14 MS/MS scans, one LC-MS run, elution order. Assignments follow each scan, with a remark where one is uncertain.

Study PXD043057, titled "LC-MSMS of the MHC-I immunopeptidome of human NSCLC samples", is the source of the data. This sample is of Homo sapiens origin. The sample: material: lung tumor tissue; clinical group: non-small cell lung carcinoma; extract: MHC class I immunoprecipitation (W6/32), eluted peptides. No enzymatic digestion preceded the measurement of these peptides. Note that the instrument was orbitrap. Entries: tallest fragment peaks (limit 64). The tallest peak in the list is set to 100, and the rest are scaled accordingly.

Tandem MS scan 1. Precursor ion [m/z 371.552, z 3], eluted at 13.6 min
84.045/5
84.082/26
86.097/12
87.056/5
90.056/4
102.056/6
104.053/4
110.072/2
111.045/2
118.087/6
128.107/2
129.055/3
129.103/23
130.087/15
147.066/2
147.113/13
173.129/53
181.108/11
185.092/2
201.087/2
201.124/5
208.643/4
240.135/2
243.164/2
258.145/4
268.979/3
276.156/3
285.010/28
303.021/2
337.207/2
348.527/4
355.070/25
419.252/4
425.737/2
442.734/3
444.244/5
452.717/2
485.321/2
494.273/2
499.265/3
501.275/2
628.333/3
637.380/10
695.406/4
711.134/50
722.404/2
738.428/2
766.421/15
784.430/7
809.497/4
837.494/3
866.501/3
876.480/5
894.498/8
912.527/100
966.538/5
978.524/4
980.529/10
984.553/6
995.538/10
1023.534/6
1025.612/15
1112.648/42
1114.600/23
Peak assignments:
* 147.113 = y1
* 276.156 = y2
* 444.244 = y4
* 628.333 = y6
* 784.430 = y7
* 912.527 = y8
* 1025.612 = y9
* 201.124 = b2
* 485.321 = b4
* 243.164 = b4++
* 837.494 = b8
* 419.252 = b8++
* 966.538 = b9
* 129.103 = y1-H2O
* 130.087 = y1-NH3
* 258.145 = y2-H2O
* 766.421 = y7-H2O
* 173.129 = a2
* 809.497 = a8
* 1112.648 = parent
* 185.092 = internal PS
* 201.087 = internal AE
* 84.045 = Imm-E-H2O
* 84.082 = Imm-K-NH3
* 86.097 = Imm-L/I
* 102.056 = Imm-E
Candidates, best first:
* SIKRPSPAEK [0.99]
Share of listed intensity explained: 58% | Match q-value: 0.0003 | From protein: Echinoderm microtubule-associated protein-like 4 (EML4, Q9HC35) | Residues: 171-180

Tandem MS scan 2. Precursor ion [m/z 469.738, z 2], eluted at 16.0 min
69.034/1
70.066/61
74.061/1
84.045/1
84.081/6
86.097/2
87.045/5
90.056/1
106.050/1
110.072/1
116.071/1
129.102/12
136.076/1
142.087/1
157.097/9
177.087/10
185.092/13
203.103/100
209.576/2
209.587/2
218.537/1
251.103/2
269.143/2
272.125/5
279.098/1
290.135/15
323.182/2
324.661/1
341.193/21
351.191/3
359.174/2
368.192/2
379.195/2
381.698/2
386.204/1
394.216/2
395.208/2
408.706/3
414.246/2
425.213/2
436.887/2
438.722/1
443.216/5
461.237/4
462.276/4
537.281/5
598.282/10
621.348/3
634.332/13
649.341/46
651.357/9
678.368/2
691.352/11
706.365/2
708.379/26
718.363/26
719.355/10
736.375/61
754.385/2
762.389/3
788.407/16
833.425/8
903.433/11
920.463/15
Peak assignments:
* 106.050 = y1
* 203.103 = y2
* 290.135 = y3
* 598.282 = y6
* 754.385 = y7
* 185.092 = b2
* 341.193 = b3
* 649.341 = b6
* 736.375 = b7
* 833.425 = b8
* 272.125 = y3-H2O
* 323.182 = b3-H2O
* 718.363 = b7-H2O
* 719.355 = b7-NH3
* 408.706 = b8-NH3++
* 157.097 = a2
* 621.348 = a6
* 708.379 = a7
* 70.066 = Imm-P
Candidates, best first:
* SPRPPNSPS [0.99]
Share of listed intensity explained: 71% | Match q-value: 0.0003 | From protein: Tensin-4 (TNS4, Q8IZW8) | Residues: 222-230

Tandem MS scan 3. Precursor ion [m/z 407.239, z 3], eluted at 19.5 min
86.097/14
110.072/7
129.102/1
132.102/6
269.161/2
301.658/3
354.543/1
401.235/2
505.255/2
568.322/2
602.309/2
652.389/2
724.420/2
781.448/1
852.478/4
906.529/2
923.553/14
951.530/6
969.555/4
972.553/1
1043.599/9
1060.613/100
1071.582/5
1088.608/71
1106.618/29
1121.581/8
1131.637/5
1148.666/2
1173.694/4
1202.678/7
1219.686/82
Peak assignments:
* 132.102 = y1
* 269.161 = y2
* 652.389 = y5
* 1148.666 = y9
* 568.322 = b5
* 724.420 = b6
* 852.478 = b7
* 1088.608 = b9
* 1131.637 = y9-NH3
* 1071.582 = b9-NH3
* 1060.613 = a9
* 401.235 = parent-H2O+++
* 781.448 = internal PRKDRQ
* 86.097 = Imm-L/I
* 110.072 = Imm-H
Candidates, best first:
* APRKDRQVHL [0.99]
Share of listed intensity explained: 56% | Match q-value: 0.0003 | From protein: Lysine-specific demethylase 2A (KDM2A, Q9Y2K7) | Residues: 444-453

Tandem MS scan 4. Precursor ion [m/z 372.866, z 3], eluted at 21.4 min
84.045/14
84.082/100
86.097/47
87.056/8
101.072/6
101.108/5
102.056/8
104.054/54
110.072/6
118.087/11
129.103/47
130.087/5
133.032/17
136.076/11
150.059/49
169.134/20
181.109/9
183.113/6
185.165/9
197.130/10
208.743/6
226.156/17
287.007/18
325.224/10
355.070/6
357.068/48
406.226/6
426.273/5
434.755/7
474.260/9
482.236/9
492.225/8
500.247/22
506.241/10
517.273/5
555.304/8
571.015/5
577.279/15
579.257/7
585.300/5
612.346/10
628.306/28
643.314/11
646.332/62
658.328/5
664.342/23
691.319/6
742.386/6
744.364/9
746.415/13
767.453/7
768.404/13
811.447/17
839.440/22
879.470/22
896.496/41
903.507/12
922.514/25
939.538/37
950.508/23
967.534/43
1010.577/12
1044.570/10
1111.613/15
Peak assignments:
* 150.059 = y1
* 506.241 = y4
* 577.279 = y5
* 691.319 = y6
* 226.156 = b2
* 325.224 = b3
* 426.273 = b4
* 767.453 = b7
* 896.496 = b8
* 967.534 = b9
* 879.470 = b8-NH3
* 950.508 = b9-NH3
* 101.108 = a1
* 939.538 = a9
* 84.045 = Imm-E-H2O
* 84.082 = Imm-K-NH3
* 87.056 = Imm-N
* 102.056 = Imm-E
* 104.054 = Imm-M
Candidates, best first:
* KPVTNAREAM [0.99]
Share of listed intensity explained: 42% | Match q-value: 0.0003 | From protein: Filamin-A (FLNA, P21333) | Residues: 220-229

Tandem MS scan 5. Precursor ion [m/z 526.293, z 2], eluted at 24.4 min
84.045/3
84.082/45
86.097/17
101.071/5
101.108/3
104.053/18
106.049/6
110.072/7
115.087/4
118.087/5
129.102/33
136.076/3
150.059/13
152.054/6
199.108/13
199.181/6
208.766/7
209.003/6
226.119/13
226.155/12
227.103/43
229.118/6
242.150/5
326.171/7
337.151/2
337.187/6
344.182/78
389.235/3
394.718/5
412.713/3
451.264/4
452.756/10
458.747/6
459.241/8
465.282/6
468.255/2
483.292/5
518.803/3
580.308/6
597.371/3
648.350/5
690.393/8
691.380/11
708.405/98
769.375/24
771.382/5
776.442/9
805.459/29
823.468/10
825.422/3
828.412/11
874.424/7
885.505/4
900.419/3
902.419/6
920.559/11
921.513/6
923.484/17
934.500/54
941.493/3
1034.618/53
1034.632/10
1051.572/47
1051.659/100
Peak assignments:
* 118.087 = y1
* 344.182 = y3
* 923.484 = y8
* 226.155 = b2
* 483.292 = b4
* 242.150 = b4++
* 708.405 = b6
* 805.459 = b7
* 934.500 = b8
* 229.118 = y2-H2O
* 326.171 = y3-H2O
* 465.282 = b4-H2O
* 690.393 = b6-H2O
* 691.380 = b6-NH3
* 394.718 = b7-NH3++
* 458.747 = b8-H2O++
* 459.241 = b8-NH3++
* 101.108 = a1
* 1051.572 = parent
* 580.308 = internal PKEPQ
* 84.045 = Imm-E-H2O
* 84.082 = Imm-K-NH3
* 101.071 = Imm-Q
Candidates, best first:
* KPKEPQPEV [0.99]
Share of listed intensity explained: 48% | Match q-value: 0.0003 | From protein: Monocarboxylate transporter 4 (SLC16A3, O15427) | Residues: 413-421

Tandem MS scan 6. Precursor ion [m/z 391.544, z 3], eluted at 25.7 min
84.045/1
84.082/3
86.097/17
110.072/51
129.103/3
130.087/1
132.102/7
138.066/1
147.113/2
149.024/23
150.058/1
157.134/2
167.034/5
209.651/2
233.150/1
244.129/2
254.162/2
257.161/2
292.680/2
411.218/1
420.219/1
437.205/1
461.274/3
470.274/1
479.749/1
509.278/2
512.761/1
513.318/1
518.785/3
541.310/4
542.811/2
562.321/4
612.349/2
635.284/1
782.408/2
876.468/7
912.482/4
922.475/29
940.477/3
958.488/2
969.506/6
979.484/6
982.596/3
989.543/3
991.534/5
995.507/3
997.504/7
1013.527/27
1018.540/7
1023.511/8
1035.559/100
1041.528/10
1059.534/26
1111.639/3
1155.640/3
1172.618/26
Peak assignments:
* 132.102 = y1
* 233.150 = y2
* 782.408 = y6
* 1035.559 = y8
* 420.219 = b6++
* 940.477 = b7
* 1041.528 = b8
* 1018.540 = y8-NH3
* 509.278 = y8-H2O++
* 411.218 = b6-H2O++
* 922.475 = b7-H2O
* 1023.511 = b8-H2O
* 912.482 = a7
* 1013.527 = a8
* 1172.618 = parent
* 254.162 = internal PR
* 84.045 = Imm-E-H2O
* 86.097 = Imm-L/I
* 110.072 = Imm-H
Candidates, best first:
* HPRYRETTL [0.99]
Share of listed intensity explained: 67% | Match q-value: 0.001 | From protein: Lysophosphatidic acid receptor 2 (LPAR2, Q9HBW0) | Residues: 226-234

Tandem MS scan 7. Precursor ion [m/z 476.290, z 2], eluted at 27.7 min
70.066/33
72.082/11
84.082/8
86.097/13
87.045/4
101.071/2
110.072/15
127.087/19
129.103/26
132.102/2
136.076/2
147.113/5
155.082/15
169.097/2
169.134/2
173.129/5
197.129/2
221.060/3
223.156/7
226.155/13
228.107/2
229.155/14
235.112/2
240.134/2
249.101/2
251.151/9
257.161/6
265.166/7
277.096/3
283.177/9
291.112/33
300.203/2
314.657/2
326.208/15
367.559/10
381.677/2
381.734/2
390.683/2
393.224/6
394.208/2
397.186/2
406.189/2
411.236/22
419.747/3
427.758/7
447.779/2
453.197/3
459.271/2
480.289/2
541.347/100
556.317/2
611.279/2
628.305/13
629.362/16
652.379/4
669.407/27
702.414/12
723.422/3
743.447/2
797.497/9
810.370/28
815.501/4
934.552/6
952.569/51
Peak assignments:
* 132.102 = y1
* 541.347 = y5
* 669.407 = y6
* 797.497 = y7
* 447.779 = y8++
* 155.082 = b2
* 283.177 = b3
* 411.236 = b4
* 652.379 = y6-NH3
* 265.166 = b3-H2O
* 393.224 = b4-H2O
* 394.208 = b4-NH3
* 127.087 = a2
* 226.155 = internal PK
* 257.161 = internal KQ
* 70.066 = Imm-P
* 72.082 = Imm-V
* 84.082 = Imm-K-NH3
* 86.097 = Imm-L/I
* 101.071 = Imm-Q
Candidates, best first:
* GPKQPGRVL [0.99]
Share of listed intensity explained: 48% | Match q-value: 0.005 | From protein: Protein FAM193B (FAM193B, Q96PV7) | Residues: 750-758

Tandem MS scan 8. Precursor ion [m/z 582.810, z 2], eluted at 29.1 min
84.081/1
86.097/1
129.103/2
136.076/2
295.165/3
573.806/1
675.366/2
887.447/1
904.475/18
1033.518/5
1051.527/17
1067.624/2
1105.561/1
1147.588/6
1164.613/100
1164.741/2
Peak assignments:
* 904.475 = b8
* 1033.518 = b9
* 675.366 = b6-NH3
* 887.447 = b8-NH3
* 573.806 = parent-H2O++
* 1164.613 = parent
* 86.097 = Imm-L/I
Candidates, best first:
* RPRPANPDEI [0.60]
* other [0.40]

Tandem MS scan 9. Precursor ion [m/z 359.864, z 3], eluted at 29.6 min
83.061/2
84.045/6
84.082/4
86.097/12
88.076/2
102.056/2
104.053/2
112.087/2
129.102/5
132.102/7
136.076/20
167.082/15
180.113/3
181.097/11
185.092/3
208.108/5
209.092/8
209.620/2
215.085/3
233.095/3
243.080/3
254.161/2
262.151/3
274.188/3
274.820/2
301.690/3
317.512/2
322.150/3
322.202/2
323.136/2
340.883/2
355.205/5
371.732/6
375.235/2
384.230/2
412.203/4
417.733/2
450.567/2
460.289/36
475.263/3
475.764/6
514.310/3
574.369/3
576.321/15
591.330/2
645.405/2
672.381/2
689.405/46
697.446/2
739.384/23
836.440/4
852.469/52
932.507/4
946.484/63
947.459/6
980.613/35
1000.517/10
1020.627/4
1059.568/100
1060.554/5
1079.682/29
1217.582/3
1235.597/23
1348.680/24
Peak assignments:
* 132.102 = y1
* 375.235 = y3
* 301.690 = y5++
* 689.405 = y6
* 852.469 = y7
* 475.263 = y8++
* 946.484 = b8
* 514.310 = y4-NH3
* 672.381 = y6-NH3
* 417.733 = y7-H2O++
* 208.108 = b2-H2O
* 209.092 = b2-NH3
* 84.045 = Imm-Q-NH3
* 86.097 = Imm-L/I
* 112.087 = Imm-R-NH3
* 136.076 = Imm-Y
Candidates, best first:
* QPYSARSRL [0.99]
Share of listed intensity explained: 35% | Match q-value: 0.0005 | From protein: Claudin-12 (CLDN12, P56749) | Residues: 222-230

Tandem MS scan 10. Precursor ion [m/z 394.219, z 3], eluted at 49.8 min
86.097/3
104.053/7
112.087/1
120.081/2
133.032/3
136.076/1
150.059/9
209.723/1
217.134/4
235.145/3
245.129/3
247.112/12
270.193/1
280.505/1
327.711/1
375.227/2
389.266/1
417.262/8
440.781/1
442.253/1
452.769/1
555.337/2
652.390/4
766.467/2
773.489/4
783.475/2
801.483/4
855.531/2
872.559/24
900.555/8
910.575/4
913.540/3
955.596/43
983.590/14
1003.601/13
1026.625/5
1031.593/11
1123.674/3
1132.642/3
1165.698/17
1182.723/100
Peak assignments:
* 150.059 = y1
* 327.711 = b5++
* 801.483 = b6
* 900.555 = b7
* 1031.593 = b8
* 783.475 = b6-H2O
* 773.489 = a6
* 872.559 = a7
* 1003.601 = a8
* 104.053 = Imm-M
* 112.087 = Imm-R-NH3
* 120.081 = Imm-F
Candidates, best first:
* RVRNKFVMM [0.90]
Share of listed intensity explained: 26% | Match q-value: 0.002 | From protein: Transcription elongation factor A protein-like 8 (TCEAL8, Q8IYN2) | Residues: 91-99

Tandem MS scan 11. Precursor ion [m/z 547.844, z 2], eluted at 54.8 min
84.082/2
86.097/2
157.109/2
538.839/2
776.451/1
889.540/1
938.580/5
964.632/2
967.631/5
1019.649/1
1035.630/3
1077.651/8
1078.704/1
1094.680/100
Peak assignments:
* 938.580 = y10
* 1019.649 = b10
* 776.451 = b8-NH3
* 889.540 = b9-NH3
* 538.839 = parent-H2O++
* 1094.680 = parent
* 86.097 = Imm-L/I
Candidates, best first:
* RPAALRGALLG [0.60]
* other [0.40]

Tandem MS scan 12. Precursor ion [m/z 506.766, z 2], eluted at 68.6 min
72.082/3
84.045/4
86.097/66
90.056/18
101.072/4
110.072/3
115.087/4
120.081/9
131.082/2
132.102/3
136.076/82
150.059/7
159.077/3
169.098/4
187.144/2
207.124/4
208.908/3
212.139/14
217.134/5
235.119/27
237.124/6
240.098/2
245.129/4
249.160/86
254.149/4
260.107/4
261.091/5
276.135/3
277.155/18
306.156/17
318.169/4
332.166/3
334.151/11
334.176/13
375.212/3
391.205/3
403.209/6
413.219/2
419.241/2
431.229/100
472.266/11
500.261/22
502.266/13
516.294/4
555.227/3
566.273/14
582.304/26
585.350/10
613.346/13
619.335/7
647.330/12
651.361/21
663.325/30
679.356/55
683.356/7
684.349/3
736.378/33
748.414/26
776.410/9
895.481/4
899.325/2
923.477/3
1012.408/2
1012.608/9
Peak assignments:
* 90.056 = y1
* 237.124 = y2
* 334.176 = y3
* 431.229 = y4
* 502.266 = y5
* 736.378 = y7
* 277.155 = b2
* 582.304 = b5
* 679.356 = b6
* 776.410 = b7
* 923.477 = b8
* 413.219 = y4-H2O
* 249.160 = a2
* 651.361 = a6
* 748.414 = a7
* 895.481 = a8
* 169.098 = internal AP
* 207.124 = internal PH-CO
* 217.134 = internal PF-CO
* 235.119 = internal PH
* 245.129 = internal PF
* 306.156 = internal PHA
* 403.209 = internal PHAP
* 419.241 = internal LPHA
* 500.261 = internal PHAPP
* 647.330 = internal PHAPPF
* 86.097 = Imm-L/I
* 110.072 = Imm-H
* 120.081 = Imm-F
* 136.076 = Imm-Y
Candidates, best first:
* YLPHAPPFA [0.99]
Share of listed intensity explained: 77% | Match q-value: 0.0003 | From protein: Transcription factor JunB (JUNB, P17275) | Residues: 215-223

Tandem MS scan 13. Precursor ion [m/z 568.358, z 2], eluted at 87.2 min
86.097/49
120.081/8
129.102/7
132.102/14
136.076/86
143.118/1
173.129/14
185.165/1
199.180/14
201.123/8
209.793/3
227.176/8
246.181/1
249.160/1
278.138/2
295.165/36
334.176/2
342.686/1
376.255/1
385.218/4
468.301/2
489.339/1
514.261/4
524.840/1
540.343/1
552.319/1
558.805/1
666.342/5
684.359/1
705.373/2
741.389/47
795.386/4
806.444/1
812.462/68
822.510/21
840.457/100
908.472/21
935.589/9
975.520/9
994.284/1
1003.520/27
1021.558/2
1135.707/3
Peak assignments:
* 376.255 = y3
* 489.339 = y4
* 822.510 = y7
* 935.589 = y8
* 468.301 = y8++
* 524.840 = y9++
* 201.123 = b2
* 129.102 = y1-H2O
* 173.129 = a2
* 1135.707 = parent
* 334.176 = internal IGY
* 86.097 = Imm-L/I
* 136.076 = Imm-Y
Candidates, best first:
* SLIGYLITKK [0.98]
Share of listed intensity explained: 34% | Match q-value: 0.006 | From protein: Leucine-rich repeat serine/threonine-protein kinase 2 (LRRK2, Q5S007) | Residues: 608-617

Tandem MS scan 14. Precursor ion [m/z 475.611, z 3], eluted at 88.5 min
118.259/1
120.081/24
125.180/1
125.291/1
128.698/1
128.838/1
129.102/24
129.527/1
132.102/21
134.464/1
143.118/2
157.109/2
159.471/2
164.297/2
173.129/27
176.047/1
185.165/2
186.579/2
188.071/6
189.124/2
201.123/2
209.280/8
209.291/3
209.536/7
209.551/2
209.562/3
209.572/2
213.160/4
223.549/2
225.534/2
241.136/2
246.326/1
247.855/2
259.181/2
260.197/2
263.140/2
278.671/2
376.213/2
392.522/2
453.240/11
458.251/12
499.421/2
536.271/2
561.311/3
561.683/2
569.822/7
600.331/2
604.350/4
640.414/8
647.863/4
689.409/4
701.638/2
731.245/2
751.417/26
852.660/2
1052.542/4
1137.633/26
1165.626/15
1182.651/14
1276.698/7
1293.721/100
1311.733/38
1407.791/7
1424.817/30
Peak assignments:
* 132.102 = y1
* 260.197 = y2
* 458.251 = b4
* 453.240 = b8++
* 1052.542 = b9
* 1165.626 = b10
* 1293.721 = b11
* 1276.698 = b11-NH3
* 1137.633 = a10
* 1424.817 = parent
* 120.081 = Imm-F
Candidates, best first:
* RPFGFSGRFLKL [0.90]
Share of listed intensity explained: 50% | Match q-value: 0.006 | From protein: tRNA (guanine(37)-N(1))-methyltransferase (TRMT5, Q32P41) | Residues: 8-19